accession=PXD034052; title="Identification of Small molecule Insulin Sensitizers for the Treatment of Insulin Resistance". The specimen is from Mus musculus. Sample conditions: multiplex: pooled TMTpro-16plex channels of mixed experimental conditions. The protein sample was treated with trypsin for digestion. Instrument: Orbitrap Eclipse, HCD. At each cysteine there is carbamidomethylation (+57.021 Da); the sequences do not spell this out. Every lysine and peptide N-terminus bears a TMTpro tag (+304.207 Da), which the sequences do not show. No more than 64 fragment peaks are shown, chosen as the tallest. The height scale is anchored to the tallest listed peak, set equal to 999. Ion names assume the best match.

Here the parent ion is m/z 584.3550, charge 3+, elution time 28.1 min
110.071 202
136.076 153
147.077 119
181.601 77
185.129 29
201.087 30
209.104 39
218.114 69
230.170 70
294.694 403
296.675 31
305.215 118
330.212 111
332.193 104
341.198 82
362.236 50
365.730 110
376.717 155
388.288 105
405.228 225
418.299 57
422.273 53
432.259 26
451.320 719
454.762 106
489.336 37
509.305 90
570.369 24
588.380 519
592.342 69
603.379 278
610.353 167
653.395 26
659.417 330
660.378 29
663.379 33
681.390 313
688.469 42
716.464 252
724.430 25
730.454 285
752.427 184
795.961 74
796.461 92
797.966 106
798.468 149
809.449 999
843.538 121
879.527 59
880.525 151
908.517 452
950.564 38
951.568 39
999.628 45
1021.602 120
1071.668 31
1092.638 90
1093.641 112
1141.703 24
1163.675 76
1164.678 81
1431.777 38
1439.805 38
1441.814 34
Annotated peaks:
809.449 b6
451.320 y1
588.380 y2
908.517 b7
294.694 y2^2
659.417 y3
681.390 b4
730.454 y4
110.071 imm H
752.427 b5
610.353 b3
880.525 a7
843.538 y5
1021.602 b8
305.215 cleaved tag
1093.641 b9 iso1
330.212 y3^2
365.730 y4^2
509.305 b2
1092.638 b9
1164.678 b10 iso1
1163.675 b10
592.342 b3-18
422.273 y5^2
362.236 b1
999.628 y7
209.104 int AH
663.379 b4-18
185.129 int LA
653.395 a4
724.430 a5
570.369 y2-18
1141.703 y9
Assignment: GFTAAGVLAAHK, probability 0.99
Elemental formula: C68[13C]14H133N17[15N]4O20; Precursor error: +2.6 ppm; Backbone bonds with an ion: 11 of 11; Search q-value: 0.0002; From protein: Pyrroline-5-carboxylate reductase 1, mitochondrial (Pycr1, Q922W5); Order not shown by the fragments: none